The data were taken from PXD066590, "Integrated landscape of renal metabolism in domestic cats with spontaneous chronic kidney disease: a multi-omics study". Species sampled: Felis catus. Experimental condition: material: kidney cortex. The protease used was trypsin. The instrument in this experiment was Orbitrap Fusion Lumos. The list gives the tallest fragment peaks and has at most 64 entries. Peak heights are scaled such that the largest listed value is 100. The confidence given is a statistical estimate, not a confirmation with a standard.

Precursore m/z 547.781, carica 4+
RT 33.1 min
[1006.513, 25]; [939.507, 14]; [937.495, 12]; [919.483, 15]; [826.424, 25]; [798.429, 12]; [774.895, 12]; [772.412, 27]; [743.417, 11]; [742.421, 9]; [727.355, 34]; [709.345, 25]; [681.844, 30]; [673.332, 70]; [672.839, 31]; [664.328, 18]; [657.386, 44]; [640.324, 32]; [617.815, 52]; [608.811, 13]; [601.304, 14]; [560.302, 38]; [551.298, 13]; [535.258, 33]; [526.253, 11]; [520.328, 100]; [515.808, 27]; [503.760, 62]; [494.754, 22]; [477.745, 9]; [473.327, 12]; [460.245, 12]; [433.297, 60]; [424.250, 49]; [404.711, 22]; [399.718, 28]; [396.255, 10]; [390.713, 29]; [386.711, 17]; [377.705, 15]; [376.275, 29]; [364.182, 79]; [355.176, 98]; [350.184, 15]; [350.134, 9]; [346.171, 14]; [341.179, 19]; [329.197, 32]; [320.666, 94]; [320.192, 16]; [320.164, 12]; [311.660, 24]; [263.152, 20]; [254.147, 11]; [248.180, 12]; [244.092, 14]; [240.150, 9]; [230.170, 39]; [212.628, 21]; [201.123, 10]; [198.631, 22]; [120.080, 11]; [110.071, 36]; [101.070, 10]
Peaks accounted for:
- y1 +K[TMT6plex], 376.275
- y2 +G, 433.297
- y3 +S, 520.328
- y4 +H, 657.386
- y4++, 329.197
- y5 +D, 772.412
- y5++, 386.711
- y6 +F, 919.483
- y6++, 460.245
- y7 +S, 1006.513
- y7++, 503.760
- y8++ +I, 560.302
- y9++ +D, 617.815
- y10++ +Q, 681.844
- y12++ +SV, 774.895
- b2 +[TMT6plex]-GH, 424.250
- b2++, 212.628
- b3++ +T, 263.152
- b4 +D, 640.324
- b4++, 320.666
- b5 +S, 727.355
- b5++, 364.182
- b6 +V, 826.424
- b7++ +Q, 477.745
- b8++ +D, 535.258
- y4-H2O++, 320.192
- y5-H2O++, 377.705
- y7-H2O++, 494.754
- y8-H2O++, 551.298
- y9-H2O++, 608.811
- y10-H2O++, 672.839
- y10-NH3++, 673.332
- b3-H2O++, 254.147
- b4-H2O++, 311.660
- b5-H2O, 709.345
- b5-H2O++, 355.176
- b6-H2O++, 404.711
- b8-H2O++, 526.253
- a2, 396.255
- a6, 798.429
- internal IS, 201.123
- internal QD, 244.092
- internal SFD, 350.134
- immonium Q, 101.070
- immonium H, 110.071
- immonium F, 120.080
- whole tag, 230.170
Rank 1: [TMT6plex]-GHTDSVQDISFDHSGK[TMT6plex]
P(correct): 99%
Other candidates: nothing close
Molecular formula: C88[13C]8H148N24[15N]2O32; Calculated mass: 2187.0962 Da; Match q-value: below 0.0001; Source protein: Platelet-activating factor acetylhydrolase IB subunit beta (PAFAH1B1, B0LSW3); Residues: 148-163; Neutral mass: 2187.095 Da; Order not fixed by the main ion series: G1-H2